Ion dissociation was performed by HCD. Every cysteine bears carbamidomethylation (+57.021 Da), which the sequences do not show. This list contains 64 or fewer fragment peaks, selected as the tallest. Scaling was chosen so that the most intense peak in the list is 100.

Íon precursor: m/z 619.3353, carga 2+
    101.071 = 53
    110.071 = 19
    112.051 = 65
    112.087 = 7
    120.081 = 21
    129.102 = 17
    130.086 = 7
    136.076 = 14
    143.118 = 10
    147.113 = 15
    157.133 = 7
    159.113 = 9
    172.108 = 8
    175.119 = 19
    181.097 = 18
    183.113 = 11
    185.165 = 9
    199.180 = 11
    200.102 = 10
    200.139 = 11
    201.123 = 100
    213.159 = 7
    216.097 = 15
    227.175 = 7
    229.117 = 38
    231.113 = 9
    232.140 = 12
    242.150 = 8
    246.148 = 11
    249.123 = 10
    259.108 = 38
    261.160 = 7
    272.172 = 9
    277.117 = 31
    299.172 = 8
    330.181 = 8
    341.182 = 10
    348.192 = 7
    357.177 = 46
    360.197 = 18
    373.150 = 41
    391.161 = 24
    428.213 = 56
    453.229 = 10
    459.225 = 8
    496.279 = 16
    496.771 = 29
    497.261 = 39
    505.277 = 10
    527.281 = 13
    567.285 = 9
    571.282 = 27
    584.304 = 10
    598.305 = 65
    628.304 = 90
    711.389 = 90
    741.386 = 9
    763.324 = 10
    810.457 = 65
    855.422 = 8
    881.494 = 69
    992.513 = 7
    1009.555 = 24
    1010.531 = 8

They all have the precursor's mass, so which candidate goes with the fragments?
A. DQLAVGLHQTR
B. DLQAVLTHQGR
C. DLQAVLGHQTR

Option: B; peptide: DLQAVLTHQGR.

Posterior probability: 99%
Matched peaks:
175.119 y(1)
232.140 y(2)
360.197 y(3)
497.261 y(4)
598.305 y(5)
711.389 y(6)
810.457 y(7)
881.494 y(8)
1009.555 y(9)
505.277 y(9)++
229.117 b(2)
357.177 b(3)
428.213 b(4)
527.281 b(5)
496.279 y(9)-H2O++
496.771 y(9)-NH3++
201.123 a(2)
172.108 int. QA-CO
185.165 int. VL-CO
200.102 int. QA
213.159 int. VL
242.150 int. LQ
299.172 int. QAV
101.071 Imm-Q
110.071 Imm-H
112.087 Imm-R-NH3